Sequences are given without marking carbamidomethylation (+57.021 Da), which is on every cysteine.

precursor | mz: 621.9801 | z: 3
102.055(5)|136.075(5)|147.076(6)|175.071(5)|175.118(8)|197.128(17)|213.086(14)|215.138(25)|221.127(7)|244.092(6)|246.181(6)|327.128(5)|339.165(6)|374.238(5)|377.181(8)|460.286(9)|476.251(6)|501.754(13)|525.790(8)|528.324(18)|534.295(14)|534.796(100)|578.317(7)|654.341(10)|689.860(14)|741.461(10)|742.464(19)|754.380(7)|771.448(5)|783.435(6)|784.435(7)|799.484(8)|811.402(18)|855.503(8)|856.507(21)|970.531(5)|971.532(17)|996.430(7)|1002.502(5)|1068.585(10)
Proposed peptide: EINEAYEMLKDPQKR, very high, 99%
Calculated mass: 1862.9196 Da; Error: -0.6 ppm; Bond coverage: 7 of 14; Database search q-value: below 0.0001; Order taken from the database: E1-I2, Y6-L9, K10-D11, P12-K14
Peaks accounted for:
ion	m/z
a1	102.055
imm(Y)	136.075
y1	175.118
a2	215.138
b3-H2O	339.165
y4	528.324
y10(2+)	654.341
y11(2+)	689.860
y12(2+)	754.380
y6	771.448
y13(2+)	811.402
Apparently also in the isolation window: SSPDGGPAIATIR/2 at m/z 621.33, with b2 175.071, y4 460.286, y7 741.461, y9 855.503, y10 970.531

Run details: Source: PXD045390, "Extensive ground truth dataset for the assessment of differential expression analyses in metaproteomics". For digestion, trypsin was used. Fragmentation by HCD; spectra measured on Orbitrap Exploris 480.